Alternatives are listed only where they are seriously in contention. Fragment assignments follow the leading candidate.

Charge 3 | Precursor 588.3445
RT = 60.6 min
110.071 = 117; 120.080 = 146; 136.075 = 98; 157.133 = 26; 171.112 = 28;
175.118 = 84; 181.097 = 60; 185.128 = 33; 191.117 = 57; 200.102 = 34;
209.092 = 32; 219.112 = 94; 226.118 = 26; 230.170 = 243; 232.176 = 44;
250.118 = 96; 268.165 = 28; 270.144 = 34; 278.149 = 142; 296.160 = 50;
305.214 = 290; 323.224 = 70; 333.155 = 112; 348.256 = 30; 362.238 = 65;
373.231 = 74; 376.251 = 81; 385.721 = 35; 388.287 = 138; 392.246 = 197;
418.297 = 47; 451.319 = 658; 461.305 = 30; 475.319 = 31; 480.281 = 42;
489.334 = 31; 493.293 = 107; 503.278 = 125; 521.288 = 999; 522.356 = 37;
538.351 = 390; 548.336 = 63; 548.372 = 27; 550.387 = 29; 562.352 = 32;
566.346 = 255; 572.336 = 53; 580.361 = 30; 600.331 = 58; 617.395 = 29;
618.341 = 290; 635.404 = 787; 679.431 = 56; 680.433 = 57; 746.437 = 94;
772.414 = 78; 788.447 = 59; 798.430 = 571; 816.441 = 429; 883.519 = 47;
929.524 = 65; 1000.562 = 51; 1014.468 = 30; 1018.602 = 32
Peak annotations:
451.32	y(1) +K(+304.21)
538.35	y(2) +S
635.40	y(3) +P
392.25	b(1) +(+304.21)-S
521.29	b(2) +E
618.34	b(3) +P
816.44	b(5) +PT
929.52	b(6) +L
1000.56	b(7) +A
617.40	y(3)-H2O
746.44	y(4)-NH3
373.23	y(4)-H2O++
503.28	b(2)-H2O
600.33	b(3)-H2O
798.43	b(5)-H2O
493.29	a(2)
788.45	a(5)
157.13	int(LA-CO)
185.13	int(LA)
200.10	int(AQ)
226.12	int(QP)
278.15	int(PPT-H2O)
296.16	int(PPT)
480.28	int(PPTLA)
305.21	cleaved tag
Peptide: (+304.21)-SEPPTLAQPSK(+304.21)
Confidence in the match: 99%
Modifications: a TMTpro tag on the N-terminus and a TMTpro tag on K11
Mass error: -0.3 ppm
Intensity explained: 68%
Bonds covered: 9 of 10
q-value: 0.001
Order taken from the database: P4-T5

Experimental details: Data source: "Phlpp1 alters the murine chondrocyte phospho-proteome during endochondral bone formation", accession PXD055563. Taxonomy: Mus musculus. The sample: material: chondrocytes; extract: total protein (unenriched); fraction: 03. Proteolysis was carried out with trypsin. The mass spectrometer used for acquisition was Orbitrap Fusion Lumos.